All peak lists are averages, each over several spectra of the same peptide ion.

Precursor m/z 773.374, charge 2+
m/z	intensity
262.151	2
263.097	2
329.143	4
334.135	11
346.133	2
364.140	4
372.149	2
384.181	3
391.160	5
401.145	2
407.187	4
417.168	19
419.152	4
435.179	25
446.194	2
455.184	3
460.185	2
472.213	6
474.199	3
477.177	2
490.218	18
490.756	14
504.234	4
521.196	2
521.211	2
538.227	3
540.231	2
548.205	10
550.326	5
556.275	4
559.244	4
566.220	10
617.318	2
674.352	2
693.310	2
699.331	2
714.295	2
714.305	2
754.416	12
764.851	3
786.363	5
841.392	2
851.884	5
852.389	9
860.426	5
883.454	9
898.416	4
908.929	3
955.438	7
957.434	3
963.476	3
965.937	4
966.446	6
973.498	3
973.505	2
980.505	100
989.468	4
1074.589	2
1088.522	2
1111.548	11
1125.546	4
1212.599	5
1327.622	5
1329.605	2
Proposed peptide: AFDTMPEGFYVLR
Chance of being right: 99%
Molecular formula: C72H104N16O20S
Theoretical neutral mass: 1544.7334 Da
Intensity explained: 63%
Order not shown by the fragments: A1-F2, G8-F9, Y10-R13
Labelled peaks: {"y8": 980.505, "b4": 435.179, "b4-H2O": 417.168, "y8++": 490.756, "y6": 754.416, "y9": 1111.548, "b3": 334.135, "b5": 566.220, "b5-H2O": 548.205, "y7": 883.454, "y4": 550.326, "y11": 1327.622, "y10": 1212.599, "a4": 407.187, "y9++": 556.275, "internal-FDT": 364.140, "y8-NH3": 963.476, "a5": 538.227, "prec-NH3++": 764.851, "internal-FDT-H2O": 346.133, "internal-FD": 263.097, "internal-PEGFYV": 693.310}

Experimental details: Material from Zea mays was analysed. Spectra were acquired by CID fragmentation.